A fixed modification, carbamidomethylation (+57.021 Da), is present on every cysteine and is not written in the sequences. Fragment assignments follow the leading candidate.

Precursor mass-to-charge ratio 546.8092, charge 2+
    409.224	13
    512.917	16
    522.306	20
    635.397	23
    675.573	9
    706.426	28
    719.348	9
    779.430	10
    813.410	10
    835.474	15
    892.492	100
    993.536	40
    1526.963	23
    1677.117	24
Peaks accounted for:
409.22	y3
522.31	y4
635.40	y5
706.43	y6
835.47	y7
892.49	y8
993.54	y9
Putative peptide: VTGEALIAYR 0.99
Monoisotopic mass: 1091.5975 Da
Matched intensity: 70%
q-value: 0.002

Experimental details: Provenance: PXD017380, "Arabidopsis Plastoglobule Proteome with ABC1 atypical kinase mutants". Sample origin: Arabidopsis thaliana. The study asks how loss of ABC1 atypical kinases changes the protein composition of chloroplast plastoglobules and thylakoids in Arabidopsis. Wild type and null mutants abc1k1, abc1k3 and abc1k6 were grown on soil, and plastoglobule and thylakoid proteins were separated on two gels (biological replicates). Each lane was cut into gel slices and analysed by label-free LC-MS/MS. Cleavage enzyme: trypsin. Instrument for these spectra: Q Exactive.